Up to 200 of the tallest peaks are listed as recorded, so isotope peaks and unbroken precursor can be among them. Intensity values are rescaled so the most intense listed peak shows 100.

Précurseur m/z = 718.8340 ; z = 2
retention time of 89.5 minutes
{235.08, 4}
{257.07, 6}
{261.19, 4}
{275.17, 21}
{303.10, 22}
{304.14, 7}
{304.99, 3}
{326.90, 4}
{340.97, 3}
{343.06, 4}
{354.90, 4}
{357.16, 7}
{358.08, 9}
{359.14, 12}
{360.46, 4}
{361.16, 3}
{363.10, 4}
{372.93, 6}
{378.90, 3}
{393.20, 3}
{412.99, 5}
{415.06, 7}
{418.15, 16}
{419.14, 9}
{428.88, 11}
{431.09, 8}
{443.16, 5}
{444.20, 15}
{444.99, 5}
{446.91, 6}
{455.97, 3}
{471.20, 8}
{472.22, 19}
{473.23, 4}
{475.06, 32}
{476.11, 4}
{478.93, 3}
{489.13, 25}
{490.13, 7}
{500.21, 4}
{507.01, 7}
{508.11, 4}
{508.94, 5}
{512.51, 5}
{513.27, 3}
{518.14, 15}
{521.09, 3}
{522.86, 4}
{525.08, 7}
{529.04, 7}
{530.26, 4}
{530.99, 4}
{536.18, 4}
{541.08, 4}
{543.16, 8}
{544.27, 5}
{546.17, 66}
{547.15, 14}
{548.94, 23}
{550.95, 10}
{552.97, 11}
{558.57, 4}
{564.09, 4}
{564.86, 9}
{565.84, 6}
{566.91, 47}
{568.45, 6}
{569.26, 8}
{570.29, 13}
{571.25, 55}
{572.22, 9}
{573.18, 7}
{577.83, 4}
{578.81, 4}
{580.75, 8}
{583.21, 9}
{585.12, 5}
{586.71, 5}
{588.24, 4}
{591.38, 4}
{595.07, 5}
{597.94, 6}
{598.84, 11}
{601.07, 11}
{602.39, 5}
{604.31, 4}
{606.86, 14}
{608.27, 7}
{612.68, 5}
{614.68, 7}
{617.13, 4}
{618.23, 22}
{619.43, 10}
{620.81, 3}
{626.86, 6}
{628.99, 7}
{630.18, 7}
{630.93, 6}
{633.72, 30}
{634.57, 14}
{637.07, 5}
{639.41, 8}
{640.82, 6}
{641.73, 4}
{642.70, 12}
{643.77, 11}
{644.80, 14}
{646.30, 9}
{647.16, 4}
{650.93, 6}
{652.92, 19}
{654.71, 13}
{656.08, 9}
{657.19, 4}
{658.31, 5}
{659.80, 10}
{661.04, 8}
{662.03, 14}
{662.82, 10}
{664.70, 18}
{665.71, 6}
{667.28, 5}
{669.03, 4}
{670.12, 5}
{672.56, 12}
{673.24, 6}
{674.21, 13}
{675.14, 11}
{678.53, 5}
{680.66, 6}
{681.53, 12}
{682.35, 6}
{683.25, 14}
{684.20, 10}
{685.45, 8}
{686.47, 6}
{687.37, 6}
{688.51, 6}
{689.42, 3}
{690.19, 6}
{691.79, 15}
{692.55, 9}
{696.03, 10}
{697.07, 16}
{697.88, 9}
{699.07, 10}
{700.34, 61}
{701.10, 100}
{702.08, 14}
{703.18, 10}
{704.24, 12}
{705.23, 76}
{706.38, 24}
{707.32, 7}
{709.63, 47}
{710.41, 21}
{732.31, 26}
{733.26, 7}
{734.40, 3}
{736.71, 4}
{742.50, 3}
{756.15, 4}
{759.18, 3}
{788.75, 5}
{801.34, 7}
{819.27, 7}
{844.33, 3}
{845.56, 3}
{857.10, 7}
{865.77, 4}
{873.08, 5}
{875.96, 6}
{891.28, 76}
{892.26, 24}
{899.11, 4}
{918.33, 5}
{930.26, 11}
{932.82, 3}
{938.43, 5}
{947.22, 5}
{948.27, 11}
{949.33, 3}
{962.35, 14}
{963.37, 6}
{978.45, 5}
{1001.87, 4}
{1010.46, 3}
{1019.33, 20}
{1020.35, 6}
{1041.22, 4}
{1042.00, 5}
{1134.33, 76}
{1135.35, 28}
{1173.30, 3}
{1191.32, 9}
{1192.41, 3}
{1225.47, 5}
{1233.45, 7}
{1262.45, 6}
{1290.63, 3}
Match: unknown
Observed mass: 1435.653 Da

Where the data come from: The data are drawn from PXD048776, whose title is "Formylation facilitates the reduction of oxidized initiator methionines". Species sampled: Escherichia coli. Sample details: method: C18 nanoLC, Orbitrap Fusion Lumos, positive mode, DDA CID. Digestion: trypsin. Precursors were fragmented using CID. MS2 resolution: low (0.5 m/z tolerance).